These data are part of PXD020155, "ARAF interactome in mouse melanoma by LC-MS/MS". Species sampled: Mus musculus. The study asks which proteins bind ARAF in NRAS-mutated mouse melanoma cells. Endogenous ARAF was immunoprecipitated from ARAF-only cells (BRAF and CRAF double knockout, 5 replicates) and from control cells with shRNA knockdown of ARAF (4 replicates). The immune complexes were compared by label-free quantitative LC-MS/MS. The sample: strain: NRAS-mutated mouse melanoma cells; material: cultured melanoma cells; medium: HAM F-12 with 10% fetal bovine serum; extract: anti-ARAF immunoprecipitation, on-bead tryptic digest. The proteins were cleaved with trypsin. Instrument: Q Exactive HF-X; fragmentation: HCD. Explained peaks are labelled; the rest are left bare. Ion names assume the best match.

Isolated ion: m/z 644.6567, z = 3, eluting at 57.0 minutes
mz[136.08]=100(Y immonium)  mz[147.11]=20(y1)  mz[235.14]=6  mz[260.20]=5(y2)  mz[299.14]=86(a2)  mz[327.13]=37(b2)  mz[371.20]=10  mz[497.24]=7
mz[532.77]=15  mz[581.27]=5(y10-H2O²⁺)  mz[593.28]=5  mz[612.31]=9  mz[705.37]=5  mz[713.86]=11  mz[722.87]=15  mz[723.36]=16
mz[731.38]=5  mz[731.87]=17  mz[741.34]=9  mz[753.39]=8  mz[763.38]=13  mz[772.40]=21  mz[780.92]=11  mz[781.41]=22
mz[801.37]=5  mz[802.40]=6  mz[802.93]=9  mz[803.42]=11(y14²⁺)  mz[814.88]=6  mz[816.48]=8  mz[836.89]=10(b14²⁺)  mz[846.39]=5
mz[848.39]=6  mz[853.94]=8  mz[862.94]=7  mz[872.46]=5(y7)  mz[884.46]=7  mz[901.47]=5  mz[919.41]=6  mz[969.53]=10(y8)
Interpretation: YYVTIIDAPGHRDFIK with an aluminium ion in place of three protons (+23.958 Da); the site is not settled
ID confidence: 35%
Competing matches: another sequence or form (65%)
Precursor neutral mass: 1930.948 Da